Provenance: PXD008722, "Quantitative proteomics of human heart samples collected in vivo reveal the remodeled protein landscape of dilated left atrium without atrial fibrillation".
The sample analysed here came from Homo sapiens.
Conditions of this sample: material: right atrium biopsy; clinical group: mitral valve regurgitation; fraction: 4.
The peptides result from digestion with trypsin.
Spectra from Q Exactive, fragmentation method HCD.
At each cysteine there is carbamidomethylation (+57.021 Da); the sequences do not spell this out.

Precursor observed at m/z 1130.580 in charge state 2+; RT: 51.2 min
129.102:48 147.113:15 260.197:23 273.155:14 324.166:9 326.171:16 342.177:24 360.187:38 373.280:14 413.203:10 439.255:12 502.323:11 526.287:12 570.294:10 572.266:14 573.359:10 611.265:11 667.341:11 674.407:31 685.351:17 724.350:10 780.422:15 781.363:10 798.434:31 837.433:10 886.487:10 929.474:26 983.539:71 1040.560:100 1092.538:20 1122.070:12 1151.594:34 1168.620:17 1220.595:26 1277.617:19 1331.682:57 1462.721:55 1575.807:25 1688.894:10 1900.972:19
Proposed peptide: GSKSPDLLMYQGPPDTAEIIK
Match probability: 99%
Next best: n/a
Explained intensity: 94%; Backbone bonds with an ion: 16 of 20; Protein match: Alpha-ketoglutarate dehydrogenase component 4 (KGD4, P82909); Location: 58-78; Protein's organism: Homo sapiens; Precursor neutral mass: 2259.145 Da
Assignments: y1-18 at 129.102 | y1 at 147.113 | y2 at 260.197 | b3 at 273.155 | internal-PDL at 326.171 | b4-18 at 342.177 | b4 at 360.187 | y3 at 373.280 | internal-SPDL at 413.203 | internal-PDLL at 439.255 | y4 at 502.323 | internal-PDLLM at 570.294 | b6 at 572.266 | y5 at 573.359 | internal-PPDTAE at 611.265 | b7-18 at 667.341 | y6 at 674.407 | b7 at 685.351 | b8-18 at 780.422 | b8 at 798.434 | y8 at 886.487 | b9 at 929.474 | y9 at 983.539 | y10 at 1040.560 | b10 at 1092.538 | prec-17(2+) at 1122.070 | y11-17 at 1151.594 | y11 at 1168.620 | b11 at 1220.595 | b12 at 1277.617 | y12 at 1331.682 | y13 at 1462.721 | y14 at 1575.807 | y15 at 1688.894 | y17 at 1900.972